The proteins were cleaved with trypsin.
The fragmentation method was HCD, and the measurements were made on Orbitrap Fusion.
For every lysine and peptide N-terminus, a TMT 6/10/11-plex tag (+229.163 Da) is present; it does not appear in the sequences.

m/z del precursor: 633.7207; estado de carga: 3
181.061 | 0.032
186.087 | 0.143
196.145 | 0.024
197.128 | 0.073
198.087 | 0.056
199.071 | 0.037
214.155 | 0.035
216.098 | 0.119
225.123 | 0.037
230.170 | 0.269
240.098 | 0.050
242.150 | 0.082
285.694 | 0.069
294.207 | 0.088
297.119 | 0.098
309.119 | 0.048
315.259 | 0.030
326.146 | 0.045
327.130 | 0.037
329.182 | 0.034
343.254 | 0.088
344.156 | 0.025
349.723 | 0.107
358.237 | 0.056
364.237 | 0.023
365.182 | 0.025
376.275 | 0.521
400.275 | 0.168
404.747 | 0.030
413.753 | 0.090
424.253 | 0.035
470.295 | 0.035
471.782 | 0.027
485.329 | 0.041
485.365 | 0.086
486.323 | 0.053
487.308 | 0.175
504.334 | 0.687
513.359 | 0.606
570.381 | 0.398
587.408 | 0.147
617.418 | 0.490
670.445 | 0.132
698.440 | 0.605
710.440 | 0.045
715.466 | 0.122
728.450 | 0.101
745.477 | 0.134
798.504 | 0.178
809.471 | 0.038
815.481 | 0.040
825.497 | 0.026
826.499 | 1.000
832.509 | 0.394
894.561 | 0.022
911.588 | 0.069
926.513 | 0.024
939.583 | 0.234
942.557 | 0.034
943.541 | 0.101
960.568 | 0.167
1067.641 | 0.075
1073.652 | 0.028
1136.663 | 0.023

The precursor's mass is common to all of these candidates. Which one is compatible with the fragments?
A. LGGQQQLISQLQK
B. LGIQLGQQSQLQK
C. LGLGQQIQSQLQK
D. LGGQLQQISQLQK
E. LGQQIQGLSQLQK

Option: C; peptide: LGLGQQIQSQLQK. Matches (b and y ions) = 8 for A, 11 for B, 15 for C, 11 for D and 8 for E.

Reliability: confident
Peak annotations: 826.499 = b6, 504.334 = y2, 513.359 = b3, 698.440 = b5, 376.275 = y1, 617.418 = y3, 570.381 = b4, 832.509 = y5, 230.170 = cleaved tag, 939.583 = b7, 798.504 = a6, 487.308 = y2-NH3, 400.275 = b2, 960.568 = y6, 186.087 = internal GQ, 745.477 = y4, 670.445 = a5, 216.098 = internal QS, 728.450 = y4-NH3, 943.541 = y6-NH3, 343.254 = b1, 485.365 = a3, 242.150 = internal QI, 1067.641 = b8, 911.588 = a7, 198.087 = internal QS-H2O, 486.323 = y2-H2O, 326.146 = internal QSQ-H2O, 815.481 = y5-NH3, 809.471 = b6-NH3, 214.155 = internal QI-CO, 329.182 = internal IQS, 942.557 = y6-H2O, 315.259 = a1, 1073.652 = y7, 471.782 = y6-H2O++, 344.156 = internal QSQ, 1136.663 = b9-H2O